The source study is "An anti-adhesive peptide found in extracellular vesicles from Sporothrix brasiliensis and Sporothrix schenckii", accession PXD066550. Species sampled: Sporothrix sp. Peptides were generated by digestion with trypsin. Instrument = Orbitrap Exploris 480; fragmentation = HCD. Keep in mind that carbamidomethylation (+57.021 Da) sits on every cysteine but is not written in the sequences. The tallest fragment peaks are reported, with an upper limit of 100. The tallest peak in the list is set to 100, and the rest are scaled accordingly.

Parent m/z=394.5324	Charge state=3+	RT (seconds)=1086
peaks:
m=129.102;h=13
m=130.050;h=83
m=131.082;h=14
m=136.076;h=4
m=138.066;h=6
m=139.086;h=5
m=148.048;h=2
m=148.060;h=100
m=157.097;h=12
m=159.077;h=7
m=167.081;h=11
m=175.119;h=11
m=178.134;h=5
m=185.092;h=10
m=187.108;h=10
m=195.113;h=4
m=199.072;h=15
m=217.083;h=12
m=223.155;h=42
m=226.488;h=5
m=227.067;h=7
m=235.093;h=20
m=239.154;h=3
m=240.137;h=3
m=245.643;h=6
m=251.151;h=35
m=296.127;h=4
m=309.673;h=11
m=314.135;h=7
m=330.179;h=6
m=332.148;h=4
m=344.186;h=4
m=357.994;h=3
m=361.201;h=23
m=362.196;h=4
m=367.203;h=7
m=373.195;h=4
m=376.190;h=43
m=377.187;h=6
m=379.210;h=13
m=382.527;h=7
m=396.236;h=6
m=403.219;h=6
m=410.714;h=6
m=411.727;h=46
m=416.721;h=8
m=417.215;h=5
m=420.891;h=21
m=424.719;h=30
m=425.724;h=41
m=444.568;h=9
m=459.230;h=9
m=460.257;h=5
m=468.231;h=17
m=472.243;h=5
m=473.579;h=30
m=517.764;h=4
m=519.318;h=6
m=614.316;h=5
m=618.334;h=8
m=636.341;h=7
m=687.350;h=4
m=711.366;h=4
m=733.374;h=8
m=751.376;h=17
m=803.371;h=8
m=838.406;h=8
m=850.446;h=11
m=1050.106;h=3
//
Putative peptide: HIQKEDVPSE 99%
Modified residues: none
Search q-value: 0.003
Protein: Alpha-S1-casein (CSN1S1, P02662)
Protein positions: 95-104
Neutral mass: 1180.575 Da
Order not fixed by the main ion series: H1-I2, K4-E5
Peak identities:
- 130.050: y1-H2O
- 148.060: y1
- 157.097: int(PS-CO)
- 167.081: int(PS-H2O)
- 185.092: int(PS)
- 217.083: y2-H2O
- 223.155: a2
- 235.093: y2
- 245.643: b4-NH3++
- 251.151: b2
- 309.673: b5-H2O++
- 314.135: y3-H2O
- 332.148: y3
- 361.201: b3-H2O
- 376.190: b6++
- 379.210: b3
- 416.721: b7-H2O++
- 417.215: b7-NH3++
- 425.724: b7++
- 472.243: int(KEDV)
- 517.764: b9++
- 618.334: b5-H2O
- 636.341: b5
- 733.374: b6-H2O
- 751.376: b6
- 803.371: y7
- 850.446: b7